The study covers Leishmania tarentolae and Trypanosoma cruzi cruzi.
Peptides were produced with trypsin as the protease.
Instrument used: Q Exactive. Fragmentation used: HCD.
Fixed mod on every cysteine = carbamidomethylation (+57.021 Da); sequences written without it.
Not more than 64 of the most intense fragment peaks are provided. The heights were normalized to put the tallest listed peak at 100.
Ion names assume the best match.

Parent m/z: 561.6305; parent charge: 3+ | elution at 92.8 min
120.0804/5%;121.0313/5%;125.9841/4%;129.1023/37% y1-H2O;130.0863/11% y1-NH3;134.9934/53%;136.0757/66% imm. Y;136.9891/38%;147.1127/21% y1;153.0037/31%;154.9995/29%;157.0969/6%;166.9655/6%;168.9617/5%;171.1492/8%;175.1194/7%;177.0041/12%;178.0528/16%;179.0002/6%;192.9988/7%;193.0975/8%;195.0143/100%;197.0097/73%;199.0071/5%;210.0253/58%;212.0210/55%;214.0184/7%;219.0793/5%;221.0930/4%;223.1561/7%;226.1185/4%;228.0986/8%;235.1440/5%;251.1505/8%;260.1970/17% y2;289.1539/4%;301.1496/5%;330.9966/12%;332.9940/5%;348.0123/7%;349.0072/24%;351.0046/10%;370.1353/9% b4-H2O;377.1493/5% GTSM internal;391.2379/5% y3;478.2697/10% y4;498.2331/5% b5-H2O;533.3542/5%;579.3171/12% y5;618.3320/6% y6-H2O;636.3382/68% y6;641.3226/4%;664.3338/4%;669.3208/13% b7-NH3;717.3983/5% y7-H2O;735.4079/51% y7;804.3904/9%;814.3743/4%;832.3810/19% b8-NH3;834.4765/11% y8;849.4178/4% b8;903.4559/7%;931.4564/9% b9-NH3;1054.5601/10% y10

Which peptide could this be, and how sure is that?
QGSDKIGYVVGTSMLK, secure, 99%

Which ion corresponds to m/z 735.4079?
m/z 735.4079 is identified as y7, representing the last 7 residues (VGTSMLK), charge 1+.

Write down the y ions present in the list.
y1, y2, y3, y4, y5, y6, y7, y8 and y10.